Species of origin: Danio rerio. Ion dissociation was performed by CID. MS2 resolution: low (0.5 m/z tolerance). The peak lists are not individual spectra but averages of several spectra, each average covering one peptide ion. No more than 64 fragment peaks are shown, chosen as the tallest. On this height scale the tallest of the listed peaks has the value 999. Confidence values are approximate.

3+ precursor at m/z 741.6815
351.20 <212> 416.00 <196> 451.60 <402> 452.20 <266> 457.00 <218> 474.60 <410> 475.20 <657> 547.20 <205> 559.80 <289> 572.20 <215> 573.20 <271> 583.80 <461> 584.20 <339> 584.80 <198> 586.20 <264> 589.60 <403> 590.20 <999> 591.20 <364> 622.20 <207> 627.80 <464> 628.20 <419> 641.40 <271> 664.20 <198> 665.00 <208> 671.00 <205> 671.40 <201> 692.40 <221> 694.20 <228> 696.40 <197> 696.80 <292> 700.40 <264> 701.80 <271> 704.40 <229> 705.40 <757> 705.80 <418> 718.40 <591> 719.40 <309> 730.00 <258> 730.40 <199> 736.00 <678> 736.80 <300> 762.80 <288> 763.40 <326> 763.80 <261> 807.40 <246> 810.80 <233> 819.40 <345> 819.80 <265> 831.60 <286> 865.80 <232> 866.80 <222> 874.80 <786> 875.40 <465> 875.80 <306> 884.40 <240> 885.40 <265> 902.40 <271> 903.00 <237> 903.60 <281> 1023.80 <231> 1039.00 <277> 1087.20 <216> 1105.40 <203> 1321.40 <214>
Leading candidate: Q[Gln->pyro-Glu]TEDELDKYSEALKDAQEK (confidence 0.99)
Calculated monoisotopic mass: 2222.0227 Da; Explained intensity: 48%
Fragment ions: 475.20 (y_4), 590.20 (y_5), 718.40 (y_6), 831.60 (y_7), 902.40 (y_8), 559.80 (y_10(2+)), 641.40 (y_11(2+)), 705.40 (y_12(2+)), 762.80 (y_13(2+)), 819.40 (y_14(2+)), 628.20 (y_16(3+)), 457.00 (b_4), 586.20 (b_5), 1105.40 (b_9), 1321.40 (b_11), 874.80 (b_15(2+)), 1039.00 (b_18(2+)), 572.20 (y_5-H2O), 573.20 (y_5-NH3), 700.40 (y_6-H2O), 885.40 (y_8-NH3), 884.40 (y_15(2+) or y_8-H2O), 736.00 (prec-H2O(3+)), 591.20 (y_5 isotope), 719.40 (y_6 isotope)